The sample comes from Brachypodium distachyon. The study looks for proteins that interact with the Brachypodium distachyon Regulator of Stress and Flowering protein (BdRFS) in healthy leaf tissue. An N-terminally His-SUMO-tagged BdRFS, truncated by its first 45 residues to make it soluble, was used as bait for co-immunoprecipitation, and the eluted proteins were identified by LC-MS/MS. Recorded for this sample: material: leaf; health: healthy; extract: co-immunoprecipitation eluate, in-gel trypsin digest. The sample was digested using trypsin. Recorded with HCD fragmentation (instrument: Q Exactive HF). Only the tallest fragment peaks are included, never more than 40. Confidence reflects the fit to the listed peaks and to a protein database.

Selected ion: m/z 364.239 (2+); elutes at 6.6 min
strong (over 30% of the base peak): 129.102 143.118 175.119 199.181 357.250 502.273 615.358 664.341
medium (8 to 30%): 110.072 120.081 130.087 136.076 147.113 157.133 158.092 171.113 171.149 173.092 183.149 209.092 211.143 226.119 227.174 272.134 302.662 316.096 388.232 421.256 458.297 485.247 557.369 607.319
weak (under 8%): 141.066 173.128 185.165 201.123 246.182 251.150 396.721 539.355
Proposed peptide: AVVTPIK - 0.95
PTMs: none
Elemental formula: C34H62N8O9
Explained intensity: 36%
Bonds covered: 4 of 6
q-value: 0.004
Protein's organism: Brachypodium distachyon
Precursor neutral mass: 726.463 Da
Fragment assignments:
y1	147.113
y3	357.250
y4	458.297
y5	557.369
b2	171.113
y1-18	129.102
y1-17	130.087
y5-18	539.355
a2	143.118